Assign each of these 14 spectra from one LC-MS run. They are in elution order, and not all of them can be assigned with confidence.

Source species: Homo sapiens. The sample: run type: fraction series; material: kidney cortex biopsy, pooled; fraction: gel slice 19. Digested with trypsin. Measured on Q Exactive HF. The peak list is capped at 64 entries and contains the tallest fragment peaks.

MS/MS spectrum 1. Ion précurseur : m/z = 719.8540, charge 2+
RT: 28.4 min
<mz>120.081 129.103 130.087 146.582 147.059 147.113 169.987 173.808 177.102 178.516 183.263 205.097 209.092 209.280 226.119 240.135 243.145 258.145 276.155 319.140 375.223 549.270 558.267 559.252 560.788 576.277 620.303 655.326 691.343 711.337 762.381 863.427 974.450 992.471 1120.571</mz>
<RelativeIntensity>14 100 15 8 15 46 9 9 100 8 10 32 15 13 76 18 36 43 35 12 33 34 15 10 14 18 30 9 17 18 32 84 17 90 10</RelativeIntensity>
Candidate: GFNKETAAAC(pam)VEK, 0.75
Fragment annotation:
| m/z | ion |
|---|---|
| 147.11 | y1+ |
| 276.16 | y2+ |
| 375.22 | y3+ |
| 549.27 | y4+ |
| 620.30 | y5+ |
| 691.34 | y6+ |
| 762.38 | y7+ |
| 863.43 | y8+ |
| 992.47 | y9+ |
| 1120.57 | y10+ |
| 560.79 | y10++ |
| 205.10 | b2+ |
| 319.14 | b3+ |
| 576.28 | b5+ |
| 129.10 | y1-H2O+ |
| 130.09 | y1-NH3+ |
| 258.15 | y2-H2O+ |
| 558.27 | b5-H2O+ |
| 559.25 | b5-NH3+ |
| 177.10 | a2+ |
| 711.34 | prec-NH3++ |
| 243.15 | NK internal |
| 120.08 | immonium F |

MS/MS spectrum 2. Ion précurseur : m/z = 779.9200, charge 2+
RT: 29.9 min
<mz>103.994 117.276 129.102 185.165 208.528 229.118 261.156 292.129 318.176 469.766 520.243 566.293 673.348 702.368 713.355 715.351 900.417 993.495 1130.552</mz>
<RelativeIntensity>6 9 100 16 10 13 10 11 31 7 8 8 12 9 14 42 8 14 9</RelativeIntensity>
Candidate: VLKSHGQDYLVGNK picked at isotope +1, 0.90
Molecular formula: C69H112N20O21 | Intensity explained: 59% | Bond coverage: 5 of 13
Fragment annotation:
| m/z | ion |
|---|---|
| 261.16 | y2+ |
| 318.18 | y3+ |
| 993.50 | y9+ |
| 1130.55 | y10+ |
| 673.35 | y12++ |
| 129.10 | y1-H2O+ |
| 185.17 | a2+ |
| 520.24 | QDYL internal |

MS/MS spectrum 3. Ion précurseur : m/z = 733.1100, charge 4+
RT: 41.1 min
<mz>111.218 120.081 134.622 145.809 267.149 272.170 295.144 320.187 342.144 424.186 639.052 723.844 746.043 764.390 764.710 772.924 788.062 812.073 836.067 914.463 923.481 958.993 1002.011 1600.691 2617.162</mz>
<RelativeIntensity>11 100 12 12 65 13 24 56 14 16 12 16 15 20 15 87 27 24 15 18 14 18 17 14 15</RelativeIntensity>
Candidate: FFEAAAGSGSSAGAGDGAGPQRLPEPGGRPR picked at isotope +2, 0.90
Molecular formula: C124H191N41O42 | Intensity explained: 65% | Bond coverage: 7 of 30
Fragment annotation:
| m/z | ion |
|---|---|
| 272.17 | y2+ |
| 320.19 | y6++ |
| 772.92 | y15++ |
| 1002.01 | y21++ |
| 788.06 | y26+++ |
| 295.14 | b2+ |
| 424.19 | b3+ |
| 914.46 | y19-NH3++ |
| 267.15 | a2+ |
| 120.08 | immonium F |

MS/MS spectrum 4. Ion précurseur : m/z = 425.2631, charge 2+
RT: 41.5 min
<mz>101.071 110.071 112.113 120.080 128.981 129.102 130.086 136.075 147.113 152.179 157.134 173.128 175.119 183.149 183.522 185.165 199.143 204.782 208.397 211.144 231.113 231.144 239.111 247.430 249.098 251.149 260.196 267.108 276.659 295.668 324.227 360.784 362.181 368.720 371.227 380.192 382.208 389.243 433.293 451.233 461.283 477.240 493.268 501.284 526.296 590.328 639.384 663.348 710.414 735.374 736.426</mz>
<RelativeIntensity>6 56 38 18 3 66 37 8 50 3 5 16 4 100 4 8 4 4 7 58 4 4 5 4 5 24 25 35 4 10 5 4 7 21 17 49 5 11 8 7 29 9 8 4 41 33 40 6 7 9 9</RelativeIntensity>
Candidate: (+26)-LALHELK, 0.80
Fragment annotation:
| m/z | ion |
|---|---|
| 147.11 | y1+ |
| 260.20 | y2+ |
| 389.24 | y3+ |
| 526.30 | y4+ |
| 639.38 | y5+ |
| 710.41 | y6+ |
| 211.14 | b2+ |
| 324.23 | b3+ |
| 461.28 | b4+ |
| 231.14 | b4++ |
| 590.33 | b5+ |
| 295.67 | b5++ |
| 129.10 | y1-H2O+ |
| 130.09 | y1-NH3+ |
| 371.23 | y3-H2O+ |
| 112.11 | a1+ |
| 183.15 | a2+ |
| 433.29 | a4+ |
| 239.11 | HE-CO internal |
| 249.10 | HE-H2O internal |
| 251.15 | LH internal |
| 267.11 | HE internal |
| 362.18 | LHE-H2O internal |
| 380.19 | LHE internal |
| 110.07 | immonium H |

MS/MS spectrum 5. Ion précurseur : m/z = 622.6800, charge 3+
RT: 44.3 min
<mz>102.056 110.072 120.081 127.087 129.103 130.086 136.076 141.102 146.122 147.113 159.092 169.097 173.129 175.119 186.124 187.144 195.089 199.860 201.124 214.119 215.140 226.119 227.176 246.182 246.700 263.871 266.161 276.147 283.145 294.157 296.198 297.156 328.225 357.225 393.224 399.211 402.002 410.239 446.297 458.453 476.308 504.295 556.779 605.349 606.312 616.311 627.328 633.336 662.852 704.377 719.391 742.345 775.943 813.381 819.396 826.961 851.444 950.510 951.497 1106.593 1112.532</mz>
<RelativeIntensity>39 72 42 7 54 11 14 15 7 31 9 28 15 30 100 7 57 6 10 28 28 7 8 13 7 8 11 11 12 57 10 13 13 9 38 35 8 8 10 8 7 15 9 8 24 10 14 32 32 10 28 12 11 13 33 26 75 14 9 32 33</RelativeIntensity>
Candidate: NVTLILVGNKADLDHSR picked at isotope +1, 0.99
Molecular formula: C80H137N25O26 | Intensity explained: 35% | Bond coverage: 11 of 16
Fragment annotation:
| m/z | ion |
|---|---|
| 175.12 | y1+ |
| 399.21 | y3+ |
| 627.33 | y5+ |
| 742.35 | y6+ |
| 813.38 | y7+ |
| 1112.53 | y10+ |
| 556.78 | y10++ |
| 606.31 | y11++ |
| 662.85 | y12++ |
| 719.39 | y13++ |
| 775.94 | y14++ |
| 214.12 | b2+ |
| 297.16 | b3-H2O+ |
| 410.24 | b4-H2O+ |
| 186.12 | a2+ |
| 328.23 | TLI internal |
| 110.07 | immonium H |

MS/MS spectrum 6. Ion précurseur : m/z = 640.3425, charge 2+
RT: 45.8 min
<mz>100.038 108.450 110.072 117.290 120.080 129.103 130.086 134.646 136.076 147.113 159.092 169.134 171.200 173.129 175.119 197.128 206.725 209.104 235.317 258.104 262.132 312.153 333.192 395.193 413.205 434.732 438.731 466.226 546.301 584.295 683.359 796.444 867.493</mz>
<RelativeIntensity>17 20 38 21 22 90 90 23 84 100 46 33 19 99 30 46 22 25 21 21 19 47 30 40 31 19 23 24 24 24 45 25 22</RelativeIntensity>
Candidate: (+26)-LGDTALHAAAWK, 0.90
Mass error: -1.3 ppm | Intensity explained: 63% | Bond coverage: 9 of 11
Fragment annotation:
| m/z | ion |
|---|---|
| 147.11 | y1+ |
| 333.19 | y2+ |
| 546.30 | y5+ |
| 683.36 | y6+ |
| 796.44 | y7+ |
| 867.49 | y8+ |
| 197.13 | b2+ |
| 312.15 | b3+ |
| 413.21 | b4+ |
| 438.73 | b9++ |
| 129.10 | y1-H2O+ |
| 130.09 | y1-NH3+ |
| 395.19 | b4-H2O+ |
| 466.23 | b5-H2O+ |
| 169.13 | a2+ |
| 209.10 | HA internal |
| 110.07 | immonium H |
| 159.09 | immonium W |

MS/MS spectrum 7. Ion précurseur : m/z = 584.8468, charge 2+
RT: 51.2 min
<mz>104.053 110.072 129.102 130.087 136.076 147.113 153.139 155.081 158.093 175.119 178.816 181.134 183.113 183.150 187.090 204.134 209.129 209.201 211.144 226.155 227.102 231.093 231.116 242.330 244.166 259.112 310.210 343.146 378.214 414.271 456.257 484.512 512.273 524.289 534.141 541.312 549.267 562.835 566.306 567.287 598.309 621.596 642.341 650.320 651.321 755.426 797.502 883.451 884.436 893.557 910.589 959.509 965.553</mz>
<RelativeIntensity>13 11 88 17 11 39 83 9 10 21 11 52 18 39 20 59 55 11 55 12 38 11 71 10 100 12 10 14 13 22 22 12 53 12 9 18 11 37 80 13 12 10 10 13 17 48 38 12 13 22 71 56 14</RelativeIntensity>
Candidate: (+26)-TMLNRIPLGK, 0.85
Mass error: -0.6 ppm | Intensity explained: 35% | Bond coverage: 6 of 9
Fragment annotation:
| m/z | ion |
|---|---|
| 147.11 | y1+ |
| 204.13 | y2+ |
| 414.27 | y4+ |
| 797.50 | y7+ |
| 910.59 | y8+ |
| 259.11 | b2+ |
| 642.34 | b5+ |
| 755.43 | b6+ |
| 378.21 | b6++ |
| 965.55 | b8+ |
| 129.10 | y1-H2O+ |
| 130.09 | y1-NH3+ |
| 893.56 | y8-NH3+ |
| 231.12 | a2+ |
| 104.05 | immonium M |

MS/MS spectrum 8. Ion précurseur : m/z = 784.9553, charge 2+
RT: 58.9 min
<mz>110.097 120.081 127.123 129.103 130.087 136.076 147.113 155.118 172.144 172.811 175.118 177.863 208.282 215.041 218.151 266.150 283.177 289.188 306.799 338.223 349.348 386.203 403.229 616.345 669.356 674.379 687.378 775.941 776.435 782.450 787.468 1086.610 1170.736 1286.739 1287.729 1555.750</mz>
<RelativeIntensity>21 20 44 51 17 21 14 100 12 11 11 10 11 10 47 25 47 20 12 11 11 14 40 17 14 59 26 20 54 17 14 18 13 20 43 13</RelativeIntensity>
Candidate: (+26)-KQSLGELIGTLNAAK, 0.85
Mass error: +1.7 ppm | Intensity explained: 70% | Bond coverage: 10 of 14
Fragment annotation:
| m/z | ion |
|---|---|
| 147.11 | y1+ |
| 218.15 | y2+ |
| 289.19 | y3+ |
| 403.23 | y4+ |
| 674.38 | y7+ |
| 787.47 | y8+ |
| 1086.61 | y11+ |
| 1286.74 | y13+ |
| 155.12 | b1+ |
| 283.18 | b2+ |
| 669.36 | b6+ |
| 782.45 | b7+ |
| 129.10 | y1-H2O+ |
| 130.09 | y1-NH3+ |
| 386.20 | y4-NH3+ |
| 266.15 | b2-NH3+ |
| 127.12 | a1+ |
| 775.94 | prec-H2O++ |
| 776.44 | prec-NH3++ |

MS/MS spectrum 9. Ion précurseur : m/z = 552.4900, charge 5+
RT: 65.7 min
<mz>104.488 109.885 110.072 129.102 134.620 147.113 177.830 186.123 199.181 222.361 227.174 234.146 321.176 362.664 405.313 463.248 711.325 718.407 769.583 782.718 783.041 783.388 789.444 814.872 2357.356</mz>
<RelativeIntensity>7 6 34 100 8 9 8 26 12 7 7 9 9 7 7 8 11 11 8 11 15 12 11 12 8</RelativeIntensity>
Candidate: ILGKPVMERWETPYMHALAAAASSK picked at isotope +1, 0.90
Molecular formula: C124H197N33O34S2 | Intensity explained: 61% | Bond coverage: 8 of 24
Fragment annotation:
| m/z | ion |
|---|---|
| 147.11 | y1+ |
| 234.15 | y2+ |
| 321.18 | y3+ |
| 463.25 | y5+ |
| 718.41 | y8+ |
| 789.44 | y9+ |
| 782.72 | y21+++ |
| 227.17 | b2+ |
| 129.10 | y1-H2O+ |
| 199.18 | a2+ |
| 110.07 | immonium H |

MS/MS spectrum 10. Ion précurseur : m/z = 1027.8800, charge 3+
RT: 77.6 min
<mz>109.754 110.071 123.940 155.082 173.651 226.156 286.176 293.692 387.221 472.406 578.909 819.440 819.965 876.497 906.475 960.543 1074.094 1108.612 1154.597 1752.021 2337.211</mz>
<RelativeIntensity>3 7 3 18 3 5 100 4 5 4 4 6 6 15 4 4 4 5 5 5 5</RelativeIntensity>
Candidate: DSVPKEHILPSLAHLLPALDC(cam)LEGSTPGL picked at isotope +2, 0.60
Fragment annotation:
| m/z | ion |
|---|---|
| 286.18 | y3+ |
| 387.22 | y4+ |
| 906.48 | b8+ |
| 819.44 | b15++ |
| 1074.09 | b20++ |
| 155.08 | PG internal |
| 226.16 | PK internal |
| 110.07 | immonium H |

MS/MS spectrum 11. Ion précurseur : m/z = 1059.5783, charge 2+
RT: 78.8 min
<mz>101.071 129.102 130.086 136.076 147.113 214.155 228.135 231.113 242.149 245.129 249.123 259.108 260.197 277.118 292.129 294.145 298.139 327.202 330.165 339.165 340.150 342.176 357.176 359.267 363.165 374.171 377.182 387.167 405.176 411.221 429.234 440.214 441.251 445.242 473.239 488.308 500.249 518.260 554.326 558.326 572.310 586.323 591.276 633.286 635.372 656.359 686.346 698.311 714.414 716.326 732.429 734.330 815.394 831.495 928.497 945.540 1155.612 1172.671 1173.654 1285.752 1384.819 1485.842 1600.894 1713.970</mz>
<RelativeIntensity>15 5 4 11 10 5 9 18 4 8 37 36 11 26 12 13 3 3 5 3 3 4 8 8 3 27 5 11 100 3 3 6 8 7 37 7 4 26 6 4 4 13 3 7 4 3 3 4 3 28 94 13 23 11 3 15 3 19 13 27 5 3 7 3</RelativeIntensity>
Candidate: (ac)-AYQIDTVINLNVPFEVIK, 0.85
Molecular formula: C99H156N22O29 | Mass error: +0.6 ppm | Intensity explained: 86% | Bond coverage: 15 of 17
Fragment annotation:
| m/z | ion |
|---|---|
| 147.11 | y1+ |
| 260.20 | y2+ |
| 359.27 | y3+ |
| 488.31 | y4+ |
| 635.37 | y5+ |
| 732.43 | y6+ |
| 831.50 | y7+ |
| 945.54 | y8+ |
| 1172.67 | y10+ |
| 1285.75 | y11+ |
| 1384.82 | y12+ |
| 1600.89 | y14+ |
| 1713.97 | y15+ |
| 277.12 | b2+ |
| 405.18 | b3+ |
| 518.26 | b4+ |
| 633.29 | b5+ |
| 734.33 | b6+ |
| 129.10 | y1-H2O+ |
| 130.09 | y1-NH3+ |
| 714.41 | y6-H2O+ |
| 259.11 | b2-H2O+ |
| 387.17 | b3-H2O+ |
| 500.25 | b4-H2O+ |
| 716.33 | b6-H2O+ |
| 815.39 | b7-H2O+ |
| 1155.61 | b10-H2O+ |
| 249.12 | a2+ |
| 377.18 | a3+ |
| 214.16 | QI-CO internal |
| 228.14 | IN internal |
| 242.15 | QI internal |
| 245.13 | PF internal |
| 292.13 | YQ internal |
| 327.20 | VIN internal |
| 330.17 | IDT internal |
| 342.18 | NLN internal |
| 357.18 | QID internal |
| 374.17 | PFE internal |
| 429.23 | IDTV internal |
| 473.24 | VPFE internal |
| 586.32 | PFEVI internal |
| 101.07 | immonium Q |
| 136.08 | immonium Y |

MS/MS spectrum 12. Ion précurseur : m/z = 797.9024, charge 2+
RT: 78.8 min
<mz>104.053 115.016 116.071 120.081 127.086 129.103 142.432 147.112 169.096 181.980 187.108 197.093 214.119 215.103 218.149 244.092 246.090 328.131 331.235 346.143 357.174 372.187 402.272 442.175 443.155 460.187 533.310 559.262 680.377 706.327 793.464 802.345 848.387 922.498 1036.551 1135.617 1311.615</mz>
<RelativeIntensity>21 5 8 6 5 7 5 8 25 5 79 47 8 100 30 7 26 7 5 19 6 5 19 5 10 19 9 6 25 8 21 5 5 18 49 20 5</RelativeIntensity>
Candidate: (ac)-TAMNVNEIFMAIAK, 0.90
Molecular formula: C70H115N17O21S2 | Mass error: +0.5 ppm | Intensity explained: 90% | Bond coverage: 12 of 13
Fragment annotation:
| m/z | ion |
|---|---|
| 147.11 | y1+ |
| 218.15 | y2+ |
| 331.24 | y3+ |
| 402.27 | y4+ |
| 533.31 | y5+ |
| 680.38 | y6+ |
| 793.46 | y7+ |
| 922.50 | y8+ |
| 1036.55 | y9+ |
| 1135.62 | y10+ |
| 215.10 | b2+ |
| 346.14 | b3+ |
| 460.19 | b4+ |
| 559.26 | b5+ |
| 802.35 | b7+ |
| 129.10 | y1-H2O+ |
| 197.09 | b2-H2O+ |
| 328.13 | b3-H2O+ |
| 442.18 | b4-H2O+ |
| 443.16 | b4-NH3+ |
| 116.07 | a1+ |
| 187.11 | a2+ |
| 214.12 | NV internal |
| 244.09 | NE internal |
| 246.09 | MN internal |
| 357.17 | NEI internal |
| 104.05 | immonium M |
| 120.08 | immonium F |

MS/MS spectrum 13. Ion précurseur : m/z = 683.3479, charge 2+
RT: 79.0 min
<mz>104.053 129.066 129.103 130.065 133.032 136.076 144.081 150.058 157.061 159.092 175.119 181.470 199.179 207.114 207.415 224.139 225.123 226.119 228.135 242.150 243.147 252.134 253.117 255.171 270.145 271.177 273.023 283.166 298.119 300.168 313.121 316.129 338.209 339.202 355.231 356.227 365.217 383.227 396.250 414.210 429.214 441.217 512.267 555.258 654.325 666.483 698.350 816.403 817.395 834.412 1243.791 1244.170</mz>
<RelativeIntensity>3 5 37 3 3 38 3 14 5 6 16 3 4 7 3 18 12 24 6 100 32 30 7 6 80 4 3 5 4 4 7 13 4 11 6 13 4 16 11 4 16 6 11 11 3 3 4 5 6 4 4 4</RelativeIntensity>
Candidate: (ac)-NLIEWLNKYM, 0.85
Molecular formula: C64H96N14O17S | Mass error: +1.0 ppm | Intensity explained: 68% | Bond coverage: 9 of 9
Fragment annotation:
| m/z | ion |
|---|---|
| 150.06 | y1+ |
| 313.12 | y2+ |
| 441.22 | y3+ |
| 555.26 | y4+ |
| 157.06 | b1+ |
| 270.15 | b2+ |
| 383.23 | b3+ |
| 512.27 | b4+ |
| 698.35 | b5+ |
| 252.13 | b2-H2O+ |
| 253.12 | b2-NH3+ |
| 365.22 | b3-H2O+ |
| 129.07 | a1+ |
| 242.15 | a2+ |
| 355.23 | a3+ |
| 228.14 | LN internal |
| 243.15 | NK internal |
| 298.12 | EW-H2O internal |
| 300.17 | WL internal |
| 316.13 | EW internal |
| 356.23 | LNK internal |
| 414.21 | WLN internal |
| 429.21 | IEW internal |
| 104.05 | immonium M |
| 136.08 | immonium Y |
| 159.09 | immonium W |

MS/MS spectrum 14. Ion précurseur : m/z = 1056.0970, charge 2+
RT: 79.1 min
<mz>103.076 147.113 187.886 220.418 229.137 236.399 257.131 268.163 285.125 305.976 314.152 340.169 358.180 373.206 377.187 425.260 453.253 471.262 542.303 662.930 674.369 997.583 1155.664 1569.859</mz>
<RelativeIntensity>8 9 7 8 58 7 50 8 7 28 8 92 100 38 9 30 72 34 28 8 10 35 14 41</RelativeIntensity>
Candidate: (+26)-VMTIAPGLFGTPLLTSLPEK, 0.40
Fragment annotation:
| m/z | ion |
|---|---|
| 147.11 | y1+ |
| 373.21 | y3+ |
| 674.37 | y6+ |
| 997.58 | y9+ |
| 1155.66 | y11+ |
| 1569.86 | y15+ |
| 257.13 | b2+ |
| 358.18 | b3+ |
| 471.26 | b4+ |
| 542.30 | b5+ |
| 340.17 | b3-H2O+ |
| 453.25 | b4-H2O+ |
| 229.14 | a2+ |
| 268.16 | PGL internal |